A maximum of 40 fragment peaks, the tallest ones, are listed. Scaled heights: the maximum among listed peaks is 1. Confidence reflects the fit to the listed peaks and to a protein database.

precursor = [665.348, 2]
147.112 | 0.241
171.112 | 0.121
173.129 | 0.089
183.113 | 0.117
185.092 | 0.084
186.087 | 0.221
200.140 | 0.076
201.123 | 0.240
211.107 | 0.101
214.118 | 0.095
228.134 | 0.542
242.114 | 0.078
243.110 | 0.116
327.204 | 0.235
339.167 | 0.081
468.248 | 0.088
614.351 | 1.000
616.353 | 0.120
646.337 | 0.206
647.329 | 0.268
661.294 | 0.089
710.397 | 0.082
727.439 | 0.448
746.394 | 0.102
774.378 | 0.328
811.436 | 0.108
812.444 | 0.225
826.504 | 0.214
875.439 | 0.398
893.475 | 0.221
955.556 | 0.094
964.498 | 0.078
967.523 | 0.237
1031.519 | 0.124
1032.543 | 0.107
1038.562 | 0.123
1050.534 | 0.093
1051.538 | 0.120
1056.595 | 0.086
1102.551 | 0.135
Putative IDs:
  INAGVTGM[Oxidation]LFYK (prob. 90%)
Modifications: oxidation on M8; Molecular formula: C61H96N14O17S; Calculated mass: 1328.6799 Da; Bonds covered: 5 of 11; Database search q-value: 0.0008; Precursor neutral mass: 1328.681 Da; Stretches of unproven order: I1-N2, G4-V5, G7-Y11
Explained peaks:
147.112 | 0.241 y1
171.112 | 0.121 ?
173.129 | 0.089 ?
183.113 | 0.117 ?
185.092 | 0.084 ?
186.087 | 0.221 ?
200.140 | 0.076 a2
201.123 | 0.240 ?
211.107 | 0.101 b2-NH3
214.118 | 0.095 ?
228.134 | 0.542 b2
242.114 | 0.078 ?
243.110 | 0.116 int NAG
327.204 | 0.235 ?
339.167 | 0.081 b4-NH3
468.248 | 0.088 ?
614.351 | 1.000 ?
616.353 | 0.120 ?
646.337 | 0.206 ?
647.329 | 0.268 ?
661.294 | 0.089 ?
710.397 | 0.082 ?
727.439 | 0.448 ?
746.394 | 0.102 ?
774.378 | 0.328 y6
811.436 | 0.108 y7-CH4SO
812.444 | 0.225 ?
826.504 | 0.214 ?
875.439 | 0.398 y7
893.475 | 0.221 ?
955.556 | 0.094 ?
964.498 | 0.078 ?
967.523 | 0.237 y9-CH4SO
1031.519 | 0.124 y9
1032.543 | 0.107 ?
1038.562 | 0.123 y10-CH4SO
1050.534 | 0.093 ?
1051.538 | 0.120 ?
1056.595 | 0.086 ?
1102.551 | 0.135 y10

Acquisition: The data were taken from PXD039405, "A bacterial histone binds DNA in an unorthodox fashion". Sample conditions: organism: Bdellovibrio bacteriovorus; material: cells; extract: whole cell extract; method: Q Exactive, HCD, 120 min gradient. The enzyme used for digestion was trypsin. Ions fragmented via HCD.